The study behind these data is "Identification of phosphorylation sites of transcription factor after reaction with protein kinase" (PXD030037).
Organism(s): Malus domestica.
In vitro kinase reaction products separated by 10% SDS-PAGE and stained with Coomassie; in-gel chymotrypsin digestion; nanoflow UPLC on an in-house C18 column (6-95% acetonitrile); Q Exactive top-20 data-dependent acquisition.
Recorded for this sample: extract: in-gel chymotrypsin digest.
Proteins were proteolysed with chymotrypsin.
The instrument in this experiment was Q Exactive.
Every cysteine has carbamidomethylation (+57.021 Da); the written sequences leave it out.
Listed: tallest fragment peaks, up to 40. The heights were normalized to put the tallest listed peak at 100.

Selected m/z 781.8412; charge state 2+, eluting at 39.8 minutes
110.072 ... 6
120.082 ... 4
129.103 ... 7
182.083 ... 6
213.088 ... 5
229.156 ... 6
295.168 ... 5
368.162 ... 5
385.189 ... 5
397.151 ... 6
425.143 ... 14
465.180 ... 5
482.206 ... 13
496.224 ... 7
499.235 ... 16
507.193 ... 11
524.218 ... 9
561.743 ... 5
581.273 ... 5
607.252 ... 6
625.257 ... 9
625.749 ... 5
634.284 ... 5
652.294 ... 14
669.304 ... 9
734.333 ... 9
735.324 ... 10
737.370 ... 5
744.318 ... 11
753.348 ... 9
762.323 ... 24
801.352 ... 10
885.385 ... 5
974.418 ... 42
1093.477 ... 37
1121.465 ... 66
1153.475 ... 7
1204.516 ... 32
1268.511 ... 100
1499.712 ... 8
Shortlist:
- N(+0.98)GDHVTHPDFM(+15.99)LY	good
Formula: C69H95N17O23S
Monoisotopic mass: 1561.6507 Da
Mass error: +10.9 ppm
Share of listed intensity explained: 74%
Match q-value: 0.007
Protein: Glutathione S-transferase class-mu 26 kDa isozyme (P08515)
Protein's organism: Schistosoma japonicum
Measured neutral mass: 1561.668 Da
Fragment annotation: [(110.072, "imm. H"), (120.082, "imm. F"), (182.083, "y(1)"), (213.088, "int. PD"), (295.168, "y(2)"), (397.151, "a(4)"), (425.143, "b(4)"), (507.193, "b(5)-NH3"), (524.218, "b(5)"), (607.252, "b(6)-H2O"), (625.257, "b(6)"), (625.749, "b(11)-H2O^2"), (734.333, "a(7)"), (744.318, "b(7)-H2O"), (762.323, "b(7)"), (801.352, "y(6)"), (974.418, "b(9)"), (1093.477, "a(10)"), (1121.465, "b(10)"), (1204.516, "b(11)-CH4SO"), (1268.511, "b(11)")]